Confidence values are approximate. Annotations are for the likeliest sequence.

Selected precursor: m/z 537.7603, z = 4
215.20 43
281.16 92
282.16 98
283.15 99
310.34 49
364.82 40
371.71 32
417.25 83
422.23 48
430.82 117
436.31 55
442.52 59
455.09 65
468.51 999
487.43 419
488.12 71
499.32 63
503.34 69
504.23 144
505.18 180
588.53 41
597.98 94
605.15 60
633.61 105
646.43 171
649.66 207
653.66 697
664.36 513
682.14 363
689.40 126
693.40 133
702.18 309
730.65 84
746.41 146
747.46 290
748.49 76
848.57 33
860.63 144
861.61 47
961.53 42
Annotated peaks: 499.32 y5, 505.18 y10++, 605.15 y12++ +AE, 653.66 y13++ +P, 702.18 y14++ +P, 468.51 y14+++, 746.41 b7, 422.23 b8++ +P, 860.63 b17++, 747.46 y7-H2O
Proposed peptides:
1) (+57.02)-ASGDKETPPAEGEGHEAPIAK	15%
2) ASGDKE(+57.02)TPPAEGEGHEAPIAK	15%
3) ASGDKETPPAE(+57.02)GEGHEAPIAK	10%
4) ASGD(+57.02)KETPPAEGEGHEAPIAK	10%
Observed mass: 2147.012 Da

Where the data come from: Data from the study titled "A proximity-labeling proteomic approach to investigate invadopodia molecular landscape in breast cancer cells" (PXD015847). Taxon: Homo sapiens. The sample: strain: MDA-MB-231; material: cells; extract: avidin pulldown of biotinylated proteins. Proteins were subjected to digestion with trypsin. MS/MS acquired on LTQ Orbitrap Velos. Fragment tolerance: 0.5 m/z.